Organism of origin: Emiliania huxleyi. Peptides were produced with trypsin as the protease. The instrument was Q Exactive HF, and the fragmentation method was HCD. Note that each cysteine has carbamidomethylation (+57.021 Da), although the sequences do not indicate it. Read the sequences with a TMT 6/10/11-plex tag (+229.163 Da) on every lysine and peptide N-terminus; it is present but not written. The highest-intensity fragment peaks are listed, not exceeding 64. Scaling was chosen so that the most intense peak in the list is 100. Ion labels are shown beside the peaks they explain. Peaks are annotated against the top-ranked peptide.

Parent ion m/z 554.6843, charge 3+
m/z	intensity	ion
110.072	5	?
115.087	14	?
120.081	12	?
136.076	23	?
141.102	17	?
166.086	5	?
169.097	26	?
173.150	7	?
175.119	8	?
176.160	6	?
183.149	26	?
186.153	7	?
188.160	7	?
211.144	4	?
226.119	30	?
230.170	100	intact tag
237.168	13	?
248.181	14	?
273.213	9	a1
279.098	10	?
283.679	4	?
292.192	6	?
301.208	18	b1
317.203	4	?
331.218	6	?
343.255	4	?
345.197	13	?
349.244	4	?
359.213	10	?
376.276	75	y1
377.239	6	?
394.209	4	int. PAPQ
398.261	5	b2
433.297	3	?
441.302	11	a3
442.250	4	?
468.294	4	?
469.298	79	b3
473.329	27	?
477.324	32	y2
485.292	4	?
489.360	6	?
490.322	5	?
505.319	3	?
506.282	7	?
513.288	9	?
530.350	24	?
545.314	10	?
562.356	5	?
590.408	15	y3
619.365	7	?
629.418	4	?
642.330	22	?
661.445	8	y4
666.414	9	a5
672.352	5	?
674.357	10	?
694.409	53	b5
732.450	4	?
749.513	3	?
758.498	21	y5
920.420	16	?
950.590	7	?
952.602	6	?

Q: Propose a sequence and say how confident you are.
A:
1. APAPQPLPAITK, near certain, 99%

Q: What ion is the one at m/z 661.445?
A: What appears at m/z 661.445 is y4, namely the last 4 residues (AITK), charge 1+.

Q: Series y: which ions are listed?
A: y1, y2, y3, y4 and y5.